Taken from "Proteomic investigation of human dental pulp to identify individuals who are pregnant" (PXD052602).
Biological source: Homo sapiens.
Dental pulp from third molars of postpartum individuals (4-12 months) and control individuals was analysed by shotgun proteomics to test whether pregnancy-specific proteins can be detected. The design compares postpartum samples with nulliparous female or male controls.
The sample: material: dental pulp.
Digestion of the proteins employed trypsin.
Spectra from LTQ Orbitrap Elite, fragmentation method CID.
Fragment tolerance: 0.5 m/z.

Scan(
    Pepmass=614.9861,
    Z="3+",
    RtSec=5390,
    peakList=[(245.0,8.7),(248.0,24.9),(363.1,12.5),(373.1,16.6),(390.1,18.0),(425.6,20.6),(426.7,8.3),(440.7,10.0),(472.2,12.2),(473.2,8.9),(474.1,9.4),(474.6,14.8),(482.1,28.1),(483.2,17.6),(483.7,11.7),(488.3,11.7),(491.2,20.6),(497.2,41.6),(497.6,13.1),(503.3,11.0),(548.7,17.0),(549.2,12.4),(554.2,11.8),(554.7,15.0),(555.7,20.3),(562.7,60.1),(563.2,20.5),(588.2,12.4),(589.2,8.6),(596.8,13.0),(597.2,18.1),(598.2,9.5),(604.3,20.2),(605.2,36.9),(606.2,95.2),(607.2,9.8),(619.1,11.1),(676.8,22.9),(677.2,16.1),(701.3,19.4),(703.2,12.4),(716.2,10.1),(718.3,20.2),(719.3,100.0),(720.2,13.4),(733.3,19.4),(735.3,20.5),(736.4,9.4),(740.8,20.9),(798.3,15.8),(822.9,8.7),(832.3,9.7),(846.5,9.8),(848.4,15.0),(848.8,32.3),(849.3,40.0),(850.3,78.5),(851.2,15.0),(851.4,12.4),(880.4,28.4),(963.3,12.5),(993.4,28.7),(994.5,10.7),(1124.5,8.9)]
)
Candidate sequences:
1. YTISSALNLM[Oxidation]QIC[Carbamidomethyl]KGK: 90%
Modifications: oxidation on M10 and carbamidomethylation on C13
Elemental formula: C79H135N21O25S2
Mass error: -0.8 ppm
Intensity explained: 34%
Bonds covered: 7 of 15
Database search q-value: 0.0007
Source protein: Ribonuclease P protein subunit p30 (RPP30, P78346)
Residues: 168-183
Species: Homo sapiens
Order not shown by the fragments: Y1-L7, C13-G15
What each peak is:
850.3	b8
497.2	y8²⁺
849.3	b15²⁺
605.2	y5
993.4	y8
880.4	y7
482.1	b9²⁺
676.8	b12²⁺
425.6	b8²⁺
555.7	b10²⁺
718.3	b7-H2O
733.3	y6
851.2	b8+i
963.3	b9
554.2	y9²⁺
994.5	y8+i
440.7	y7²⁺
474.1	y4-H2O